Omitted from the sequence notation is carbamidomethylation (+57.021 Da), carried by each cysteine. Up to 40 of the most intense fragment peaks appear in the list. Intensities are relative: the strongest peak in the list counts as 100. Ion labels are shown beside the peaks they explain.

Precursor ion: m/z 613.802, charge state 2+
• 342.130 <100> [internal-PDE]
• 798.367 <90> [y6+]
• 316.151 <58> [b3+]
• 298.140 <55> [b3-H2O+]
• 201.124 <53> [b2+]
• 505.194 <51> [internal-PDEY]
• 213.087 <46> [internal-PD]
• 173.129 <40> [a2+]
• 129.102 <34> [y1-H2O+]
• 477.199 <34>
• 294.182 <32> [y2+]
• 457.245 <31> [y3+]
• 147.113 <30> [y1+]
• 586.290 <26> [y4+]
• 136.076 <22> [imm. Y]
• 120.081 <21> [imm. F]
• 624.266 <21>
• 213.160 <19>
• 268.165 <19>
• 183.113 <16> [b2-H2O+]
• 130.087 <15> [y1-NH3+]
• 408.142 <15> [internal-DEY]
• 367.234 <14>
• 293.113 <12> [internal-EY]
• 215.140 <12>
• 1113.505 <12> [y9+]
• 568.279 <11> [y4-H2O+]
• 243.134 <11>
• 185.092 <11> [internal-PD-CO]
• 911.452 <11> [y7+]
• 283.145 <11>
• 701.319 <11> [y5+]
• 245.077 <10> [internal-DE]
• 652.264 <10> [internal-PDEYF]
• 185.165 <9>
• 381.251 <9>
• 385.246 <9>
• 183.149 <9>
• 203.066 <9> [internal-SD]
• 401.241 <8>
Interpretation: ISDIPDEYFK 99%
PTMs: none
Matched intensity: 82%
Precursor neutral mass: 1225.589 Da
Order not shown by the fragments: none

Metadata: Protease: trypsin. Data were collected with HCD fragmentation on Q Exactive.